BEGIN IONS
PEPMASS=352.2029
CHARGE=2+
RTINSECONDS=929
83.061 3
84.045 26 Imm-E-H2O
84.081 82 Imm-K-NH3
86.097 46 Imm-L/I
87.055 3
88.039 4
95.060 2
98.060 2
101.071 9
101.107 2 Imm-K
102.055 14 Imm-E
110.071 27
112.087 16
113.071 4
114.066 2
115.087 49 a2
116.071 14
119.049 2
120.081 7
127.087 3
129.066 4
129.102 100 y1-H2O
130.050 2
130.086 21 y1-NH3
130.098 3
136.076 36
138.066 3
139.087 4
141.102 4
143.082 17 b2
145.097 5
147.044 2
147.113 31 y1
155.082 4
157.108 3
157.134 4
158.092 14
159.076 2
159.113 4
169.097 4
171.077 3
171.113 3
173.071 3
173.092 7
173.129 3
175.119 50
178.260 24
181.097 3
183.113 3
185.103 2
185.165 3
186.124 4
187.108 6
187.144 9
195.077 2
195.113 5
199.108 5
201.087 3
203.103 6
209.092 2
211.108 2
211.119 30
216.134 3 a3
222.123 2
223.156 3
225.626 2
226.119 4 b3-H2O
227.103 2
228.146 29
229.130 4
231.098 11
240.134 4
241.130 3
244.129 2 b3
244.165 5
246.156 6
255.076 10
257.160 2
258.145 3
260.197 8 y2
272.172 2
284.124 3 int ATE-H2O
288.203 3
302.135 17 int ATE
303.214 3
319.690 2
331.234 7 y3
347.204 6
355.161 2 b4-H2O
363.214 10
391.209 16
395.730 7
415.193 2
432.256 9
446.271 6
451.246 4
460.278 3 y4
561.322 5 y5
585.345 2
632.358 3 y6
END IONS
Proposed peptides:
1) AATEALK | confident
Modified residues: none
Molecular formula: C30H54N8O11
Mass error: +0.1 ppm
Backbone bonds with an ion: 6 of 6
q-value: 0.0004
Measured neutral mass: 702.391 Da

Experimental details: Protease for the digest: trypsin. Instrument: Orbitrap Fusion Lumos; fragmentation: HCD.